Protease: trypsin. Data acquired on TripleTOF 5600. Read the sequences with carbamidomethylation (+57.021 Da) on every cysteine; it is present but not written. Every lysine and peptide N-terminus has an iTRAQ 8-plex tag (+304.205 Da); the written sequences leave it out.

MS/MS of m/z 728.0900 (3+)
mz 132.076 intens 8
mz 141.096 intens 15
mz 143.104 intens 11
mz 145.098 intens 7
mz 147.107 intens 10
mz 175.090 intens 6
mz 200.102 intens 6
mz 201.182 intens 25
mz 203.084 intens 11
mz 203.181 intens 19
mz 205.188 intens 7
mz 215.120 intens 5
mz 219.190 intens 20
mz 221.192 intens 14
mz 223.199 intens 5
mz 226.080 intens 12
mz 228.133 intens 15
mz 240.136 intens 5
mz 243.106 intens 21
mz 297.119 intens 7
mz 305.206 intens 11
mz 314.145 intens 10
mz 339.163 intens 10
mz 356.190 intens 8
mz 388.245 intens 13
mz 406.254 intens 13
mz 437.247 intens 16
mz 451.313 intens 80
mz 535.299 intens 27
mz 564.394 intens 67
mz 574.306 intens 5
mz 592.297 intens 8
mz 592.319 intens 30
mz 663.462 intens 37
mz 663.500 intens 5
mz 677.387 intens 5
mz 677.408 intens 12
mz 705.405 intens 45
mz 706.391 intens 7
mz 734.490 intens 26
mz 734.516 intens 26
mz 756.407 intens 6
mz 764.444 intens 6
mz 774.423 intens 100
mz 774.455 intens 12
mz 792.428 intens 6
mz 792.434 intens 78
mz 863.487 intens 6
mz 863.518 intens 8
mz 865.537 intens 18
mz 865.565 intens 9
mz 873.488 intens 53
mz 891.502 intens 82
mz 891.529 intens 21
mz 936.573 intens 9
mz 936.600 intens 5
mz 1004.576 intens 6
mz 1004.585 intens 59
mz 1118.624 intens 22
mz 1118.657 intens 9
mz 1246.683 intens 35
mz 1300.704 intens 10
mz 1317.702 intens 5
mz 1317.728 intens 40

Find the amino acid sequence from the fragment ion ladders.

A precursor at m/z 728.0900 with charge 3+ means a neutral mass of 2181.248 Da.

y ions read from the C-terminal end; the starting point is water plus a proton (19.018):
y1 451.313: +432.295 = K(+304.21)
y2 564.394: +113.081 = L/I
y3 663.462: +99.068 = V
y4 734.516: +71.054 = A
y5 865.537: +131.021 = M
y6 936.573: +71.036 = A
Going from the last y ion to the whole peptide (MH+): 1245.68 = a stretch of undetermined residues

Stepping through the b ions from the N-terminus, beginning from a proton (1.007):
b1 406.254: +405.247 = T with the terminal +304.21
b2 535.299: +129.045 = E
b3 592.319: +57.020 = G
b4 705.405: +113.086 = L/I
b5 792.434: +87.029 = S
b6 891.502: +99.068 = V
b7 1004.585: +113.083 = L/I
b8 1118.624: +114.039 = N
b9 1246.683: +128.059 = Q
b10 1317.728: +71.045 = A

Result: TEGLSVLNQAMAVIK, 2181.265 Da (calculated). The steps do not tell L from I, so the letters chosen there are not shown by the ladders.

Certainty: confident
Peak labels:
y1 451.313
y2 564.394
y3 663.462
y4 734.516
y5 865.537
y6 936.573
b1 406.254
b2 535.299
b3 592.319
b4 705.405
b5 792.434
b6 891.502
b7 1004.585
b8 1118.624
b9 1246.683
b10 1317.728
b3-H2O 574.306
b5-H2O 774.423
b6-H2O 873.488
b10-NH3 1300.704
a4 677.408
a5 764.444
int(AM-CO) 175.090
int(QA) 200.102
int(AM) 203.084
int(LN) 228.133
int(NQ) 243.106
int(NQA) 314.145
int(LNQ) 356.190